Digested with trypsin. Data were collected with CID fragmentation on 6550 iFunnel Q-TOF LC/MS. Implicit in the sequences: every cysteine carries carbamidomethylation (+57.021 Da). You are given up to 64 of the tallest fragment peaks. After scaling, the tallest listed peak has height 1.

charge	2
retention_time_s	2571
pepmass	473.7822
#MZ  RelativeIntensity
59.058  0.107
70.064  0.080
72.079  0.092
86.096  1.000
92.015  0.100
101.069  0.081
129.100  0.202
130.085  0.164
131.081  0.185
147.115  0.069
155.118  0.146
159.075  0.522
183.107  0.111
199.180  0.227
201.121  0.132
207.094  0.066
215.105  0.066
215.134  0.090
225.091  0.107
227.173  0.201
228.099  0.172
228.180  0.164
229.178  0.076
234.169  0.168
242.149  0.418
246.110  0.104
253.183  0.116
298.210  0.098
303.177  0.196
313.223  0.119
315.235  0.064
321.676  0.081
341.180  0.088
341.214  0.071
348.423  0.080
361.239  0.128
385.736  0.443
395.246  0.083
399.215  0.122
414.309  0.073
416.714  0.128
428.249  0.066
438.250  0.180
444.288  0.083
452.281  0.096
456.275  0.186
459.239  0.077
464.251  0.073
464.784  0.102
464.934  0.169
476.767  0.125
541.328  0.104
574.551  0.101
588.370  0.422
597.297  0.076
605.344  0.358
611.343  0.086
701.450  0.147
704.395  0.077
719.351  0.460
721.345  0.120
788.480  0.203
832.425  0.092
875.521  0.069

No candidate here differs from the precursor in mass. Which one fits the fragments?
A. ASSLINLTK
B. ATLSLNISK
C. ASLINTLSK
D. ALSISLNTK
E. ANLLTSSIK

A
For the b and y ions, the match counts are 8 for A, 2 for B, 4 for C, 2 for D and 2 for E.

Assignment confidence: 99%
Peak identities: 86.10 = imm. L/I, 129.10 = y1-H2O, 130.09 = y1-NH3, 131.08 = a2, 147.12 = y1, 159.08 = b2, 228.10 = b3-H2O, 246.11 = b3, 341.18 = b4-H2O, 341.21 = internal LIN, 361.24 = y3, 385.74 = y7-H2O++, 428.25 = internal SLIN, 464.78 = p-H2O++, 588.37 = y5, 701.45 = y6, 788.48 = y7, 875.52 = y8